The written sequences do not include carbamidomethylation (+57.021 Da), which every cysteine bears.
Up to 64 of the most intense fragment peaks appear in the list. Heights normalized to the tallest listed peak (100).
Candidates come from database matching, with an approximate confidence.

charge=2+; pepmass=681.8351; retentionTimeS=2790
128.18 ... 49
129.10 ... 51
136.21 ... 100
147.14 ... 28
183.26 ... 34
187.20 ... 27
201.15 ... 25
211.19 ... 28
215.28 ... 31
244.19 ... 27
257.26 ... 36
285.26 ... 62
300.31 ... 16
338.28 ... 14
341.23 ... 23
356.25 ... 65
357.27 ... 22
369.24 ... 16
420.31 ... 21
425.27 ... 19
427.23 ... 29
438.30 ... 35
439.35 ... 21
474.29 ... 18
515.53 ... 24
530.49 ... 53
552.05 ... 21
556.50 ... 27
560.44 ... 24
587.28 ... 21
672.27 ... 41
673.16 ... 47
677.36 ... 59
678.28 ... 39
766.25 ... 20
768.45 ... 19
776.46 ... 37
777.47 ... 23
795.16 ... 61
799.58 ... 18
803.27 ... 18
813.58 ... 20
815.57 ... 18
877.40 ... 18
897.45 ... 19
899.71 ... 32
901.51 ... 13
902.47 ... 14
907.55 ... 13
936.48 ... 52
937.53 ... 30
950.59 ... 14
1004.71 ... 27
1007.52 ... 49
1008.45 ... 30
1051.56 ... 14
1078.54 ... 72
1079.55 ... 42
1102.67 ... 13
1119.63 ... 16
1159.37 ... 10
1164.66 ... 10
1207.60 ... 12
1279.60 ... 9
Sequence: [Acetyl]-LEAACVGTVESGK - likely, 80% / none of these - unlikely, 20%
Measured neutral mass: 1361.656 Da
Ion assignments:
147.14,y1
420.31,y4
677.36,y7
776.46,y8
936.48,y9
1007.52,y10
1078.54,y11
1207.60,y12
285.26,b2
356.25,b3
427.23,b4
587.28,b5
129.10,y1-18
187.20,y2-17
338.28,b3-18
128.18,a1
257.26,a2
673.16,p-18^2
357.27,b3 M+1
777.47,y8 M+1
937.53,y9 M+1
1008.45,y10 M+1
1079.55,y11 M+1

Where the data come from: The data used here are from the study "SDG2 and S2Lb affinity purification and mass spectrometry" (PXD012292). Sample organism: Arabidopsis thaliana. Recorded for this sample: material: seedlings; time: 10 days old. Proteins were digested with trypsin. Instrument for these spectra: Orbitrap Fusion. MS2 resolution: low (0.5 m/z tolerance).